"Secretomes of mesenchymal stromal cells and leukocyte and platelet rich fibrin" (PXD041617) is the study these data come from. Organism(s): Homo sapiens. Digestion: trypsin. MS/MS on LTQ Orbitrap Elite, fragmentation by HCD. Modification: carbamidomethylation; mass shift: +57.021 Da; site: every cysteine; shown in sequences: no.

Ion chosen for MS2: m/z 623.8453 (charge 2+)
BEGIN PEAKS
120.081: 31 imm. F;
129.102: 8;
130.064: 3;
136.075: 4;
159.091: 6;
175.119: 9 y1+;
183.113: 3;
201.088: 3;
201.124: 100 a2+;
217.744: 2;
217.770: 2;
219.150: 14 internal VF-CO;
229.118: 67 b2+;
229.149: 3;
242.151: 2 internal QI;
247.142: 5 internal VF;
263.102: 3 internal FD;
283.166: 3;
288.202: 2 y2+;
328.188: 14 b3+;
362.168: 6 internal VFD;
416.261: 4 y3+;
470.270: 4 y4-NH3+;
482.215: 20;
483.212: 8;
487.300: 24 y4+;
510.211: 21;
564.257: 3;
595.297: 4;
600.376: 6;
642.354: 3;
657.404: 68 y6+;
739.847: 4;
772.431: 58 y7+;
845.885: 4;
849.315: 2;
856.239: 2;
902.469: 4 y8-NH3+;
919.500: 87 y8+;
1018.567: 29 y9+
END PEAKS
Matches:
  DIVFDGIAQIR | 99%
Protein: 72 kDa type IV collagenase (MMP2, P08253)
Position in protein: 472-482
Organism: Homo sapiens
Observed mass: 1245.676 Da
Order not fixed by the main ion series: D1-I2, G6-I7